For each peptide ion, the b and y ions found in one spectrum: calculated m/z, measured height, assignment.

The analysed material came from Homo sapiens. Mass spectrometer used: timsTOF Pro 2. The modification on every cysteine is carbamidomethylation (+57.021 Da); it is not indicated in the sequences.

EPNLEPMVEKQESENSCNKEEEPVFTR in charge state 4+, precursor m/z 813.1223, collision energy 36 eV
423.235 = 60% (y3)
454.230 = 100% (b4)
522.303 = 76% (y4)
567.793 = 68% (y9++)
583.272 = 40% (b5)
584.289 = 55% (b10++)
619.356 = 67% (y5)
704.830 = 100% (y11++)
748.346 = 93% (y12++)
748.399 = 72% (y6)
805.367 = 75% (y13++)
869.889 = 59% (y14++)
877.441 = 75% (y7)
913.405 = 72% (y15++)
921.415 = 81% (b16++)
977.926 = 93% (y16++)
1006.484 = 77% (y8)
1041.955 = 64% (y17++)
1106.003 = 74% (y18++)
1134.579 = 41% (y9)
1248.622 = 75% (y10)
1285.578 = 95% (y21++)

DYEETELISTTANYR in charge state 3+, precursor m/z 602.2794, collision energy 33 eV
279.098 = 27% (b2)
338.182 = 36% (y2)
408.140 = 36% (b3)
452.225 = 28% (y3)
523.262 = 33% (y4)
537.183 = 25% (b4)
624.310 = 38% (y5)
638.230 = 26% (b5)
725.358 = 77% (y6)
767.273 = 34% (b6)
812.390 = 100% (y7)
880.357 = 21% (b7)
925.474 = 21% (y8)
1268.648 = 27% (y11)

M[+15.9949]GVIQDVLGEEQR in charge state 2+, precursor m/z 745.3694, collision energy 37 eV
303.178 = 74% (y2)
304.133 = 100% (b3)
417.217 = 77% (b4)
432.220 = 35% (y3)
545.275 = 53% (b5)
561.263 = 45% (y4)
618.284 = 71% (y5)
660.302 = 27% (b6)
731.368 = 90% (y6)
759.371 = 36% (b7)
830.437 = 50% (y7)
872.455 = 39% (b8)
945.464 = 38% (y8)
1058.519 = 47% (b10)
1073.522 = 59% (y9)
1186.606 = 57% (y10)

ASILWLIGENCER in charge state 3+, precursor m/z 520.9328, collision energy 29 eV
385.245 = 47% (b4)
464.192 = 27% (y3)
571.324 = 32% (b5)
578.235 = 72% (y4)
588.777 = 100% (y9++)
684.408 = 53% (b6)
707.278 = 51% (y5)
764.299 = 60% (y6)
877.383 = 41% (y7)
990.467 = 74% (y8)
1176.547 = 33% (y9)

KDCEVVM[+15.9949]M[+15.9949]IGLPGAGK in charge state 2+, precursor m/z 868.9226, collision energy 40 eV
332.193 = 100% (y4)
599.351 = 51% (y7)
1006.506 = 67% (y10)
1105.574 = 19% (y11)
1308.600 = 26% (b11)

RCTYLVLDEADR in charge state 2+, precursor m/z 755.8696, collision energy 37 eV
490.226 = 100% (y4)
605.253 = 23% (y5)
694.334 = 46% (b5)
793.403 = 25% (b6)
930.489 = 46% (y8)
1093.552 = 34% (y9)
1354.631 = 50% (y11)